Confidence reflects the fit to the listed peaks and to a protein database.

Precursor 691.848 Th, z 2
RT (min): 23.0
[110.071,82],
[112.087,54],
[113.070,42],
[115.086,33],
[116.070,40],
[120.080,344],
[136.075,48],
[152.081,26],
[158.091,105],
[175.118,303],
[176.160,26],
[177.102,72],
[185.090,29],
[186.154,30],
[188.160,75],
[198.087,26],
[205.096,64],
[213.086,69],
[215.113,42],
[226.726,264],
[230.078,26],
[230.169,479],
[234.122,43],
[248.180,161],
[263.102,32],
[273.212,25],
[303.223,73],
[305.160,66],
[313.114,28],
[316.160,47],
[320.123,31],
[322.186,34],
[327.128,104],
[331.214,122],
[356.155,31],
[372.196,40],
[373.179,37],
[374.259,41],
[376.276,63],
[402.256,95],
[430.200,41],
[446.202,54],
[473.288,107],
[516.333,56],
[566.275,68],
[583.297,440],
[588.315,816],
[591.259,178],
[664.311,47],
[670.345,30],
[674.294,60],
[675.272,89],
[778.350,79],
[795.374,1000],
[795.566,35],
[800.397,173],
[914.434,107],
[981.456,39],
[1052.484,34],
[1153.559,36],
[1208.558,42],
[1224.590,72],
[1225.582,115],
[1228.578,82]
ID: [TMT6plex]-TAADPDNFFR [99%]
Theoretical neutral mass: 1381.6829 Da; Matched intensity: 68%; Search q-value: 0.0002; Precursor neutral mass: 1381.681 Da; Stretches of unproven order: P5-D6
Assigned peaks: 795.374 -> y(6)+, 588.315 -> b(4)+, 230.169 -> intact tag, 583.297 -> y(4)+, 120.080 -> imm F, 175.118 -> y(1)+, 800.397 -> b(6)+, 331.214 -> b(1)+, 914.434 -> b(7)+, 473.288 -> b(3)+, 158.091 -> y(1)-NH3+, 327.128 -> internal PDN, 402.256 -> b(2)+, 778.350 -> y(6)-NH3+, 303.223 -> a(1)+, 213.086 -> internal DP, 566.275 -> y(4)-NH3+, 305.160 -> y(2)-NH3+, 112.087 -> imm R-NH3, 1208.558 -> b(9)+, 374.259 -> a(2)+, 981.456 -> y(8)+, 1052.484 -> y(9)+, 322.186 -> y(2)+, 185.090 -> internal DP-CO, 230.078 -> internal DN

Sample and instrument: The sample derives from Arabidopsis thaliana. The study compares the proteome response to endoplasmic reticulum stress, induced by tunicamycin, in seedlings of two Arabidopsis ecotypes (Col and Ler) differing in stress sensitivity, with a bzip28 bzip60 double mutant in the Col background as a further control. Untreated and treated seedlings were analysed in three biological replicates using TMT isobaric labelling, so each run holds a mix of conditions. Conditions of this sample: material: whole seedlings. The protease used was trypsin. Spectra from Q Exactive, fragmentation method HCD.